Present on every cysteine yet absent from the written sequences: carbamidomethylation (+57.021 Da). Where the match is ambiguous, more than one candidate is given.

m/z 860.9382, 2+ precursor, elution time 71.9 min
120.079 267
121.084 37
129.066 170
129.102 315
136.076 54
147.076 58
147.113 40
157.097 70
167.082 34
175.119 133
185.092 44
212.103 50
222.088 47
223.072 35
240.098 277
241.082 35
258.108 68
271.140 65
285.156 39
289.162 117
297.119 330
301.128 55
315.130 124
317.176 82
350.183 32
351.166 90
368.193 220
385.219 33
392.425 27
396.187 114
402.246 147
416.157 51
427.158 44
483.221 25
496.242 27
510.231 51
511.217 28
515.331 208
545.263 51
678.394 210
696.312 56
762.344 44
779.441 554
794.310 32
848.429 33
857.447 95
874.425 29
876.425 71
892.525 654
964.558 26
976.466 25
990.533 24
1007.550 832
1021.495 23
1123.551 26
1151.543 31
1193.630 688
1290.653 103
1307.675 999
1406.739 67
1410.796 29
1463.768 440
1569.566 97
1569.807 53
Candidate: EQGVNWDITYLLNR - 99%
PTMs: none
Mass error: +2.2 ppm
Bonds covered: 12 of 13
Taxon: Schistosoma mansoni
Observed mass: 1719.862 Da
Specificity: one end was not made by the enzyme
Residues whose order the peaks leave open: E1-Q2
Assigned peaks: GV-CO internal at 129.102 | imm. Y at 136.076 | GV internal at 157.097 | y(1) at 175.119 | b(2)-H2O at 240.098 | b(2)-NH3 at 241.082 | b(2) at 258.108 | GVN internal at 271.140 | QGV internal at 285.156 | y(2) at 289.162 | b(3)-H2O at 297.119 | NW internal at 301.128 | b(3) at 315.130 | y(3)-NH3 at 385.219 | b(4)-H2O at 396.187 | y(3) at 402.246 | NWD internal at 416.157 | b(5)-H2O at 510.231 | b(5)-NH3 at 511.217 | y(4) at 515.331 | y(5) at 678.394 | b(6)-H2O at 696.312 | y(6) at 779.441 | y(7) at 892.525 | y(8)-NH3 at 990.533 | y(8) at 1007.550 | y(9) at 1193.630 | y(10)-NH3 at 1290.653 | y(10) at 1307.675 | y(11) at 1406.739 | y(12) at 1463.768

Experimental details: The sample analysed here came from Schistosoma mansoni. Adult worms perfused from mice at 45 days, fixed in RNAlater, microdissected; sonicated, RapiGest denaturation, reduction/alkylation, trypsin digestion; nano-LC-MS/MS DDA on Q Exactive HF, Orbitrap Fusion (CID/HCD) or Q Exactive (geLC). Sample details: material: esophageal fragment; time: adult, 45 days after mouse infection. The digest was prepared with trypsin.